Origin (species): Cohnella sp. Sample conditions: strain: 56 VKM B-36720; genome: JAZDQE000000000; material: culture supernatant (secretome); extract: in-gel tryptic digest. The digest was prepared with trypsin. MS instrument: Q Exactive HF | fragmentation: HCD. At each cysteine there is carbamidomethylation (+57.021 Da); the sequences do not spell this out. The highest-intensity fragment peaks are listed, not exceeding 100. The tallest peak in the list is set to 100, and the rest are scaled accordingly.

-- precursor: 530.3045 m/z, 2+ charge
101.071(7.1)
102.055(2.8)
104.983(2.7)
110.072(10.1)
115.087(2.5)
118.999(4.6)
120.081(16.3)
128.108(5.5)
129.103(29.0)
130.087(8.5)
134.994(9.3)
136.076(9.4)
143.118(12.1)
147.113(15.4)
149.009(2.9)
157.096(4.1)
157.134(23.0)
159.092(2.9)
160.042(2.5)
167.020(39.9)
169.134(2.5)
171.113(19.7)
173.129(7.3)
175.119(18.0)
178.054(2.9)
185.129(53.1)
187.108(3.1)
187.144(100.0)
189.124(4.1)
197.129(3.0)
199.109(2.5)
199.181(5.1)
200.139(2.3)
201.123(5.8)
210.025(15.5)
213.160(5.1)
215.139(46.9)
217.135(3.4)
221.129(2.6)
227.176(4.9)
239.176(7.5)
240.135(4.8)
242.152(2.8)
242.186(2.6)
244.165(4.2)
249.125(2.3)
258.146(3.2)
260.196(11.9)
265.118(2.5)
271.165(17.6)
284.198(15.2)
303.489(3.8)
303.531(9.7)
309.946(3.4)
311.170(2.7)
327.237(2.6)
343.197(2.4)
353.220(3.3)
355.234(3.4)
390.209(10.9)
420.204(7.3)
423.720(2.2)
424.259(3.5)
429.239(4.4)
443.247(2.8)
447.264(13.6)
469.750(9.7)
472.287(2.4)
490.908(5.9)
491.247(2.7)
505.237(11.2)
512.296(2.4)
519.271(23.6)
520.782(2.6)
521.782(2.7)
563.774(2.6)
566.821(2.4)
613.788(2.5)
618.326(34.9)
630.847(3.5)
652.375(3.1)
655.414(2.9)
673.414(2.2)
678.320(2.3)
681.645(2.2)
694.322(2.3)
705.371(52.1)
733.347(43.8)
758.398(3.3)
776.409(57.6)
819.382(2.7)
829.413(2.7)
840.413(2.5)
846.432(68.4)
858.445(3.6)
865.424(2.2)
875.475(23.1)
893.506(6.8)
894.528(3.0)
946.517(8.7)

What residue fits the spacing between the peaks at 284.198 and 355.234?
Subtraction gives 71.036, which matches the residue mass of alanine (A) (71.037).

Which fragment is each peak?
175.119 = y1, 420.204 = y3, 519.271 = y4, 705.371 = y6, 776.409 = y7, 875.475 = y8, 946.517 = y9, 185.129 = b2, 284.198 = b3, 355.234 = b4, 758.398 = y7-H2O, 858.445 = y8-NH3, 429.239 = y8-H2O^2, 424.259 = b5-H2O, 157.134 = a2, 327.237 = a4, 240.135 = internal-VAS-H2O, 242.152 = internal-AVA, 258.146 = internal-VAS

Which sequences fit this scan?
LAVASVVMNR (confident)
Likely interfering peptide: TLLDIDNTR/2 at m/z 530.79, with 215.139 = b2, 390.209 = y3, 443.247 = b4, 505.237 = y4, 733.347 = y6, 846.432 = y7